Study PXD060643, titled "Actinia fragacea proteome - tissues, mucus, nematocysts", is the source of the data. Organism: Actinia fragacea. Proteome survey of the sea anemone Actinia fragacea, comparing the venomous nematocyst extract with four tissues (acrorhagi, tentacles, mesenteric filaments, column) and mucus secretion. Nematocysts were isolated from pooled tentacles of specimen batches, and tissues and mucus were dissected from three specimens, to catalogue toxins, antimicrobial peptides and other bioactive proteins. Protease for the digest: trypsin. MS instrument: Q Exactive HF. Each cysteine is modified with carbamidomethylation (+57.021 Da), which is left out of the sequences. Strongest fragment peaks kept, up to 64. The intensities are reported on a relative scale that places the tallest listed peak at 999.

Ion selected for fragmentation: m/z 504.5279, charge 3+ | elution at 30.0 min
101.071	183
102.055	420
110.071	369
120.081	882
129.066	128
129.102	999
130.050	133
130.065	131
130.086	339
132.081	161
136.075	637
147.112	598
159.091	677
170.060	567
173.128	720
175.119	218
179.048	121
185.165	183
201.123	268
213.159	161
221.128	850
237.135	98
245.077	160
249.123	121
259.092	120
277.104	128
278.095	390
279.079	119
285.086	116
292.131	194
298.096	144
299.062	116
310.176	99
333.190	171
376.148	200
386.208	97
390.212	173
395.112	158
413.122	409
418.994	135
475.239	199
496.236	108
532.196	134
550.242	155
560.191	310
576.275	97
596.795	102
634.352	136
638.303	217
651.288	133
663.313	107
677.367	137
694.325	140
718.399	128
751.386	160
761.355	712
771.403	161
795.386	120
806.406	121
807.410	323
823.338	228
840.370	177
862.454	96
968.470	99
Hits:
1) HCDFEGDTCGWK, 99%
Molecular formula: C63H86N18O22S2
Mass error: +0.9 ppm
Backbone bonds with an ion: 9 of 11
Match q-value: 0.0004
Source protein: MAM and LDL-receptor class A domain-containing protein 2-like (LOC116297172, A0A6P8I808)
Position in protein: 4113-4124
Precursor neutral mass: 1510.562 Da
Stretches of unproven order: H1-C2, G6-D7
Peak labels: 102.055 is E immonium, 110.071 is H immonium, 120.081 is F immonium, 129.102 is y1-18, 130.086 is y1-17, 147.112 is y1, 159.091 is W immonium, 298.096 is b2, 333.190 is y2, 390.212 is y3, 395.112 is b3-18, 413.122 is b3, 532.196 is a4, 550.242 is y4, 560.191 is b4, 651.288 is y5, 823.338 is y7